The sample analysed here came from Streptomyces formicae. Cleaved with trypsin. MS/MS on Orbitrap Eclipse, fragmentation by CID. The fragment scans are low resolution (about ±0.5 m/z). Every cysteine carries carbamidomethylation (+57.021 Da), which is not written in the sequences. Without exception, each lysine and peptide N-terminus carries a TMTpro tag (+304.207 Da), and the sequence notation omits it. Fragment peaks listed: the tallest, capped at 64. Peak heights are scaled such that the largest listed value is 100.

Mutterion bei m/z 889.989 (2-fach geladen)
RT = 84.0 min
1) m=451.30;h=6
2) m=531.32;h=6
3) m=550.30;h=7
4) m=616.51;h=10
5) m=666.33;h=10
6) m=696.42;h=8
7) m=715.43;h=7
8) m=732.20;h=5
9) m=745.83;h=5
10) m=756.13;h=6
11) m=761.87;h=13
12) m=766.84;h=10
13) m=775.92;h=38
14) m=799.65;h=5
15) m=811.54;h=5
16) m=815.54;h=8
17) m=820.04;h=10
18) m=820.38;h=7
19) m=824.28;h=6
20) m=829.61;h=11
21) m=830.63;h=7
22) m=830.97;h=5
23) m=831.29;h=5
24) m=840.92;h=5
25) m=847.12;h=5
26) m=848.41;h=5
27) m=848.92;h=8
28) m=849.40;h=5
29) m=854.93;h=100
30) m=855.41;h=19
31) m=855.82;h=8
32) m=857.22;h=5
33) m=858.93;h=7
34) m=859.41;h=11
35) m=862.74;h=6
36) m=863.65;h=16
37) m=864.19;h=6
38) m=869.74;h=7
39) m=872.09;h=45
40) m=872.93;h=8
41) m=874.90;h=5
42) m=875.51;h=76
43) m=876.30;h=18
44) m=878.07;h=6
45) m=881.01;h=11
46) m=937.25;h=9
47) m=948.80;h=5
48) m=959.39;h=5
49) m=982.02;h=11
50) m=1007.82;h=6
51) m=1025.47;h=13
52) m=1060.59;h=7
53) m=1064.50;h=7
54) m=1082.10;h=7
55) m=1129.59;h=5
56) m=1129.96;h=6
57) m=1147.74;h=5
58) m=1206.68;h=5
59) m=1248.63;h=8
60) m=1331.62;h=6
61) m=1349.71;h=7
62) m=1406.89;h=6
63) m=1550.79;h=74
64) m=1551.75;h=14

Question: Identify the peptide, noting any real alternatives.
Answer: VLVVEDTSTTGGSPL
Assignment confidence: 0.99

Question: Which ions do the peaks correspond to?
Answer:
b13 1550.79
b13 M+1 1551.75
precursor-H2O++ 881.01
b3 616.51
b9 1248.63
b7 1060.59
b10 1349.71
y11 1064.50
b4 715.43
y9 820.38
y6 531.32
b10-H2O 1331.62
b11 1406.89
b8-H2O 1129.59
b8 1147.74
b6 959.39

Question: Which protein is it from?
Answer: Orotate phosphoribosyltransferase (pyrE, A0A291QC38), residues 118 to 132.

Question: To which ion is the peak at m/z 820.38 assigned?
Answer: m/z 820.38, ion y9, the last 9 residues (TSTTGGSPL), charge 1+.

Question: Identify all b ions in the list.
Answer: b3, b4, b6, b7, b8, b9, b10, b11 and b13.